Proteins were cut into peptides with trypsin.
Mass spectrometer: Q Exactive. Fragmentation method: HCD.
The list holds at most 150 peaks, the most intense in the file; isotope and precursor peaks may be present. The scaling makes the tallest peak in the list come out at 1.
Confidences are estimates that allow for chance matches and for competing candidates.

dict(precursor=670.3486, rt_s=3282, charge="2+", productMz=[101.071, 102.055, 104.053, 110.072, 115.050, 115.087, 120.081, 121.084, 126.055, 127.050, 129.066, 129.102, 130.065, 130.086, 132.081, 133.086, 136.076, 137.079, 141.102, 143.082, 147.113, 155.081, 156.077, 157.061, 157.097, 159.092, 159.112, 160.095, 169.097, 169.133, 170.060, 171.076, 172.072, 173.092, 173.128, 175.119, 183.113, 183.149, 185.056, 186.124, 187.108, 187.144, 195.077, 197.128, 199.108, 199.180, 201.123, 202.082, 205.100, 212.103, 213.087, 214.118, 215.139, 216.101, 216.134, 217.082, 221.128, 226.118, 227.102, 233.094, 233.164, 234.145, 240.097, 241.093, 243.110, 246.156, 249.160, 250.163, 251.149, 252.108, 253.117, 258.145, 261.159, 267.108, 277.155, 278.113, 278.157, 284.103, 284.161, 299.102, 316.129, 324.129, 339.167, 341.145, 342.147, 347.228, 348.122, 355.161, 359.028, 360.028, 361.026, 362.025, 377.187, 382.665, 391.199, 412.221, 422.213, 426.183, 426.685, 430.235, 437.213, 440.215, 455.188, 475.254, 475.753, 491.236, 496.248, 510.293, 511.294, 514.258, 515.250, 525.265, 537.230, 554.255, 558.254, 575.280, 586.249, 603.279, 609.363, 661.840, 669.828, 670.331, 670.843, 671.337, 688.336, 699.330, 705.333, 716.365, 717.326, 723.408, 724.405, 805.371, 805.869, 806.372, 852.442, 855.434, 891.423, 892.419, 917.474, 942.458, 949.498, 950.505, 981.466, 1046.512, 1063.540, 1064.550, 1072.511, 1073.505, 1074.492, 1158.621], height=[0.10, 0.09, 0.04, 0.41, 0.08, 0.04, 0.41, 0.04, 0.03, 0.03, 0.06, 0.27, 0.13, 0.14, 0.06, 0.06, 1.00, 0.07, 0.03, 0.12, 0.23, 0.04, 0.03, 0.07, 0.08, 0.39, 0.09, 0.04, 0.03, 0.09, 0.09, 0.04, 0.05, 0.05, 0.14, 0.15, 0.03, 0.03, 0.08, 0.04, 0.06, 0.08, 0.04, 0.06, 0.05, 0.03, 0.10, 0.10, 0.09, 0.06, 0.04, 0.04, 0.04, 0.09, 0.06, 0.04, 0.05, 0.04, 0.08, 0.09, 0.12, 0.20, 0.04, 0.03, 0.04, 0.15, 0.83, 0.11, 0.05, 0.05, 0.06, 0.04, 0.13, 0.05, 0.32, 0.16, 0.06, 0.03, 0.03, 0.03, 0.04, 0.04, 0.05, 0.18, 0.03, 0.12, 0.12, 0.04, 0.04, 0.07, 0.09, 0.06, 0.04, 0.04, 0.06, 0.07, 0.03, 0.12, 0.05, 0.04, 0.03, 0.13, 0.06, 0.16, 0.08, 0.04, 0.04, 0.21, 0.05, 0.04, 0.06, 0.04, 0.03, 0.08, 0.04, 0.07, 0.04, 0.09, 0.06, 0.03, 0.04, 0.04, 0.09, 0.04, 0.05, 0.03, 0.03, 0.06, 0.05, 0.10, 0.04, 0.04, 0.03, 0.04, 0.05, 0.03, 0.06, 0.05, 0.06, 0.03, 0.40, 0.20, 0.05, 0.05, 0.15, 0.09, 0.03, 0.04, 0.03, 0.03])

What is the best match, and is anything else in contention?
LYNPENVYLSK
Probability: 99%

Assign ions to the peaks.
136.076: Y immonium, 249.160: a2, 949.498: y8, 277.155: b2, 129.102: y1-H2O, 147.113: y1, 510.293: y4, 950.505: y8 isotope, 234.145: y2, 341.145: internal NPE, 475.254: y8 2+, 1063.540: y9, 130.086: y1-NH3, 440.215: internal PENV, 347.228: y3, 250.163: a2 isotope, 723.408: y6, 603.279: internal PENVY, 102.055: E immonium, 1064.550: y9 isotope, 475.753: y8 2+ isotope, 137.079: Y immonium isotope, 278.157: b2 isotope, 455.188: internal NPEN, 391.199: b3, 716.365: internal PENVYL, 216.134: y2-H2O, 609.363: y5, 852.442: y7, 1046.512: y9-NH3, 511.294: y4 isotope, 724.405: y6 isotope, 342.147: internal NPE isotope, 661.840: parent-NH3 2+

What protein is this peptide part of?
Tubulin gamma-1 chain (gammaTub23C, P23257), residues 85 to 95.

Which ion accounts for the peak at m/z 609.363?
m/z 609.363 represents y5, namely the last 5 residues (VYLSK), charge 1+.

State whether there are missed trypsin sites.
None present.

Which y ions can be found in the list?
y1, y2, y3, y4, y5, y6, y7, y8 and y9.